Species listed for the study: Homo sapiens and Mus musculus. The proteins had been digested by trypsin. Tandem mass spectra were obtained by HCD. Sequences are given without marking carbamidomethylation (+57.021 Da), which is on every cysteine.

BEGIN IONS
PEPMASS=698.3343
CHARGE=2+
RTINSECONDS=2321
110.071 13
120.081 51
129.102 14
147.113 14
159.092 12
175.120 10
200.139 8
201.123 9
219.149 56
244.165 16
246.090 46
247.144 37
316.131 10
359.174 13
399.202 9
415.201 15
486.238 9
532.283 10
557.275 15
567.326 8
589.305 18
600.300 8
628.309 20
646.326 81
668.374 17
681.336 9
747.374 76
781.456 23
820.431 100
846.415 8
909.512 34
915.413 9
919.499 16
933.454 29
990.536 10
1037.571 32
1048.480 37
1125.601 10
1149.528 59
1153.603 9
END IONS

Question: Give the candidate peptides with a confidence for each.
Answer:
#1 VFTS[Formyl]WTGGGAAASR [very likely]

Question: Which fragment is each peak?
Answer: 175.12 is y1; 532.28 is y6; 589.31 is y7; 646.33 is y8; 747.37 is y9; 933.45 is y10; 1048.48 is y11; 1149.53 is y12; 247.14 is b2; 219.15 is a2; 120.08 is imm F; 159.09 is imm W

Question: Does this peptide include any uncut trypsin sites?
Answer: No, none.

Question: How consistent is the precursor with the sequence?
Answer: Since the calculated m/z is 698.3362, the error works out to -2.7 ppm.

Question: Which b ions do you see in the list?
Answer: b2.

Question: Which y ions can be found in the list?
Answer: y1, y6, y7, y8, y9, y10, y11 and y12.